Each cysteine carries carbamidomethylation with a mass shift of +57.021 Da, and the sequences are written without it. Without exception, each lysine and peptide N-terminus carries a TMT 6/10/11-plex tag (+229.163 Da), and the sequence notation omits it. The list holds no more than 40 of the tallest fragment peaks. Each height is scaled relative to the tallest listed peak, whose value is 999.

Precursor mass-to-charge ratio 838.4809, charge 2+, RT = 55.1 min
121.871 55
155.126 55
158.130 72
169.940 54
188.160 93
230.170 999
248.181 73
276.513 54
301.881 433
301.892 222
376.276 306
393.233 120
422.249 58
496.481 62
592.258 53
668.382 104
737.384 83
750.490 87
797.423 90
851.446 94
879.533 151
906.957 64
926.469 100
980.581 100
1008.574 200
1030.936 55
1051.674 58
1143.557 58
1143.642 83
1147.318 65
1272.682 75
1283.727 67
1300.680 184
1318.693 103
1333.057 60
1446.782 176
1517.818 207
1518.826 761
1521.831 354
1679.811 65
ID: YKEEYEK 98%
Modified residues: only the fixed ones; Precursor mass error: +2.1 ppm; Explained intensity: 42%; Cleavages seen: 5 of 6; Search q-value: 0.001; Protein's organism: Mus musculus
Annotation: tag ion 230.17, y1 376.28, b1 393.23, y3 668.38, b2 750.49, y4 797.42, b3 879.53, y5 926.47, a4 980.58, b4 1008.57, a6 1272.68, y6 1283.73, b6 1300.68

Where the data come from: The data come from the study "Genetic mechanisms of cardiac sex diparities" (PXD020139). Sample source (organism): Mus musculus. Recorded for this sample: material: heart; mixed conditions: sexes and strains or genotypes in one TMT set; fraction: 3. Protein cleavage by trypsin. Run on Q Exactive HF, fragmented with HCD.